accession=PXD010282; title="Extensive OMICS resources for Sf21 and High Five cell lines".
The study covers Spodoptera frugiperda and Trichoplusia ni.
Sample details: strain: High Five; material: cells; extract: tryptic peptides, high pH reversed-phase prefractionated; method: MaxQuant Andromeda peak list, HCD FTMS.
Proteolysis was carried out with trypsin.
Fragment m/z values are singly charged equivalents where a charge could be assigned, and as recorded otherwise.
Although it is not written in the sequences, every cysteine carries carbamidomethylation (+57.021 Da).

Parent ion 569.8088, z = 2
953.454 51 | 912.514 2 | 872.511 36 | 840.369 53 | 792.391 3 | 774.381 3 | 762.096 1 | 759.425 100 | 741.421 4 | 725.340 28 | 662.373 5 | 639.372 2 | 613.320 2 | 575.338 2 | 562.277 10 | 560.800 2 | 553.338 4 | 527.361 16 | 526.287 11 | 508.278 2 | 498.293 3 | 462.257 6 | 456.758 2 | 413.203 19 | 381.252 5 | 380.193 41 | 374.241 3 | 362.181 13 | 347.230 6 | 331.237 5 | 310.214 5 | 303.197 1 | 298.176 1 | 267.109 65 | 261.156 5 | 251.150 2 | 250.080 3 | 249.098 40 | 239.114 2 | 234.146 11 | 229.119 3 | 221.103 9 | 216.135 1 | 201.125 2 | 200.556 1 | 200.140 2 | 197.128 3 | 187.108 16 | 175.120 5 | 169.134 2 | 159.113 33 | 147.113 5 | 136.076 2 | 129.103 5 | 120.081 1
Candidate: EHLPSLDISK
ID confidence: 99%
Modifications: none | Mass error: +0.1 ppm | Backbone bonds with an ion: 8 of 9 | Protein match: Zinc finger HIT domain-containing protein 2 (LOC113493340, A0A7E5VFJ2) | Position in protein: 339-348 | Order not fixed by the main ion series: E1-H2
Fragment ions:
- 147.113: y1+
- 234.146: y2+
- 347.230: y3+
- 462.257: y4+
- 575.338: y5+
- 662.373: y6+
- 759.425: y7+
- 872.511: y8+
- 267.109: b2+
- 380.193: b3+
- 792.391: b7+
- 129.103: y1-H2O+
- 216.135: y2-H2O+
- 741.421: y7-H2O+
- 249.098: b2-H2O+
- 362.181: b3-H2O+
- 774.381: b7-H2O+
- 239.114: a2+
- 560.800: prec-H2O++
- 201.125: int SL
- 229.119: int LD
- 251.150: int HL
- 298.176: int LPS
- 413.203: int PSLD
- 526.287: int PSLDI
- 613.320: int PSLDIS